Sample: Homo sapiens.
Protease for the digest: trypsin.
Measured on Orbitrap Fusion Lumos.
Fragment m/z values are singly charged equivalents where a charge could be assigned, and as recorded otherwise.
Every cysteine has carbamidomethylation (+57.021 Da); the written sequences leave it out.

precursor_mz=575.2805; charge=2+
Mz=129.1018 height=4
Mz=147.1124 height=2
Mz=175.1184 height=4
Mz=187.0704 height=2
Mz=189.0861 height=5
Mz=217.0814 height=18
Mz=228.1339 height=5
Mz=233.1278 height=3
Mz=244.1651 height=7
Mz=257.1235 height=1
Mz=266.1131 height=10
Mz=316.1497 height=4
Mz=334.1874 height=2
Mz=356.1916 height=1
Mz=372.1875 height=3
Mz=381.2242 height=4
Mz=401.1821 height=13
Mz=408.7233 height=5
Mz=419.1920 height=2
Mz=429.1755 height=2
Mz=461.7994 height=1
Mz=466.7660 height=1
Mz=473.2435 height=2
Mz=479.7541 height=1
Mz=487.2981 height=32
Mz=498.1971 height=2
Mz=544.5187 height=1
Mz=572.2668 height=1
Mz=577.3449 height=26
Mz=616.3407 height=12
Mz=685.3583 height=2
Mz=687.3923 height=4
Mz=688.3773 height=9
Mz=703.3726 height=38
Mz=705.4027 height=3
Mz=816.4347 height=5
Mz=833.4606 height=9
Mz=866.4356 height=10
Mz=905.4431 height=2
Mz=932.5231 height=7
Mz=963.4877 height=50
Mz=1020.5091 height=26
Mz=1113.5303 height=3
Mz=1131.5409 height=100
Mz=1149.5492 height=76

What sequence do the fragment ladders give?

The precursor sits at m/z 575.2805 with charge 2+, so the neutral mass is 1148.546 Da.

y series | from C-terminus | start H2O + H+ (19.018):
y1 175.1184: +156.1006 = R
y(n) 487.2981: +312.1797 = a gap that this step does not resolve
y(n) 616.3407: +129.0426 = E
y(n) 703.3726: +87.0319 = S
y(n) 866.4356: +163.0630 = Y
y(n) 963.4877: +97.0521 = P
y(n) 1020.5091: +57.0214 = G
Final y -> MH+: 129.04 = E

Combined: EGPYSE[gap 312.1797]R. These steps give only the mass of each gap.

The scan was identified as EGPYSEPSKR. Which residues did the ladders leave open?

PSK accounts for the 312.1797 gap (calc. 312.180).
Calculated mass 1148.546 Da; observed 1148.546 Da.

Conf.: 0.99
Identified fragments: y1 at 175.1184; y4 at 487.2981; y5 at 616.3407; y6 at 703.3726; y7 at 866.4356; y8 at 963.4877; y9 at 1020.5091; b2 at 187.0704; y6-18 at 685.3583; y8-18^2 at 473.2435; b3-18 at 266.1131; b4-18 at 429.1755; precursor at 1149.5492